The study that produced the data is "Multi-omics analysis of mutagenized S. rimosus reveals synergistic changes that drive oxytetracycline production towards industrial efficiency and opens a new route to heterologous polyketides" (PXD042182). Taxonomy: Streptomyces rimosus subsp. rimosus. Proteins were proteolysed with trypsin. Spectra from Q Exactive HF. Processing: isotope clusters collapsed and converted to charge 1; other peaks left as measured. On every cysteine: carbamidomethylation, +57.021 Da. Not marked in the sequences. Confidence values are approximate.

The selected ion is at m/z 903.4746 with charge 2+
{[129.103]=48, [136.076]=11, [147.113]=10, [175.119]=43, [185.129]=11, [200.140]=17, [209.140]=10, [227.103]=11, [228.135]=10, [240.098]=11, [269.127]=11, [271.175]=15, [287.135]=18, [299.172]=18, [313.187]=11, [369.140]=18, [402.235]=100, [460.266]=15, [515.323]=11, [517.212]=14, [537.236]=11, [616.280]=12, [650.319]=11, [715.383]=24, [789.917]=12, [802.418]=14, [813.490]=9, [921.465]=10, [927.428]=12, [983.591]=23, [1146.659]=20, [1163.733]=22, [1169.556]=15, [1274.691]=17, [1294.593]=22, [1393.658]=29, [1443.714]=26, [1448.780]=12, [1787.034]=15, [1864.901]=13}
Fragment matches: 147.113 -> y1 +K, 402.235 -> y4 +PGT, 515.323 -> y5 +L, 813.490 -> y8 +VQA, 983.591 -> y10 +GL, 1146.659 -> y11 +Y, 1448.780 -> y15, 287.135 -> b3 +ATN, 129.103 -> y1-H2O, 269.127 -> b3-H2O, 299.172 -> int VQA, 313.187 -> int QAL, 136.076 -> immonium Y
Possible identities:
- ATNASSGAYGLVQALPGTK (prob. 0.99)
Modifications: none | Error: +1.5 ppm | Explained intensity: 41% | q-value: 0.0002 | Residues whose order the peaks leave open: A1-N3, S5-A8, G10-L11, V12-A14, P16-T18